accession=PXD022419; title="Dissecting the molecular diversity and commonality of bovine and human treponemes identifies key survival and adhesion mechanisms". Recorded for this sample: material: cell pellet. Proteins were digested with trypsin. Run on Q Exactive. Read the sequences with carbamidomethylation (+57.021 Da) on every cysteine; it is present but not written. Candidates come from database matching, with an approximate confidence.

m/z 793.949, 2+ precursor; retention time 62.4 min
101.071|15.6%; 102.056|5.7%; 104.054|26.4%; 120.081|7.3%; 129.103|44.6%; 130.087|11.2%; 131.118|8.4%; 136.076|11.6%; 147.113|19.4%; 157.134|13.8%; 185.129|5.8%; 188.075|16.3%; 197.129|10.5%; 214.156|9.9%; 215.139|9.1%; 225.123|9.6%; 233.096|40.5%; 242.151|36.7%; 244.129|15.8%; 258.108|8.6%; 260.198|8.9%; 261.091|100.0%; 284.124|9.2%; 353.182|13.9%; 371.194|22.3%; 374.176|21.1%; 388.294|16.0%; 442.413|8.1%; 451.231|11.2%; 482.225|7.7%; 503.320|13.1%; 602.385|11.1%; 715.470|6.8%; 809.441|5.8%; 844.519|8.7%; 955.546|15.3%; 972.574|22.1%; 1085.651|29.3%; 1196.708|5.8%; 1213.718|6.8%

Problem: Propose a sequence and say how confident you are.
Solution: MEIQLQELVDKIK (prob. 0.99)

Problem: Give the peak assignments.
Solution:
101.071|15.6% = immonium Q; 102.056|5.7% = immonium E; 104.054|26.4% = immonium M; 120.081|7.3% = ?; 129.103|44.6% = y1-H2O; 130.087|11.2% = y1-NH3; 131.118|8.4% = ?; 136.076|11.6% = ?; 147.113|19.4% = y1; 157.134|13.8% = ?; 185.129|5.8% = ?; 188.075|16.3% = ?; 197.129|10.5% = ?; 214.156|9.9% = int(IQ-CO); 215.139|9.1% = ?; 225.123|9.6% = ?; 233.096|40.5% = a2; 242.151|36.7% = int(IQ); 244.129|15.8% = int(DK); 258.108|8.6% = int(QE); 260.198|8.9% = y2; 261.091|100.0% = b2; 284.124|9.2% = ?; 353.182|13.9% = int(EIQ-H2O); 371.194|22.3% = int(EIQ); 374.176|21.1% = b3; 388.294|16.0% = y3; 442.413|8.1% = ?; 451.231|11.2% = ?; 482.225|7.7% = ?; 503.320|13.1% = y4; 602.385|11.1% = y5; 715.470|6.8% = y6; 809.441|5.8% = ?; 844.519|8.7% = y7; 955.546|15.3% = y8-NH3; 972.574|22.1% = y8; 1085.651|29.3% = y9; 1196.708|5.8% = ?; 1213.718|6.8% = y10

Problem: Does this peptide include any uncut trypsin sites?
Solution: 1 left uncut: after K11.

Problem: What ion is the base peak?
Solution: Assignment for m/z 261.091: b2, i.e. the first 2 residues (ME), charge 1+.

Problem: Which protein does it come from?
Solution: V-type ATP synthase subunit E (atpE, A0A0B7GQ60, Treponema phagedenis), residues 1 to 13.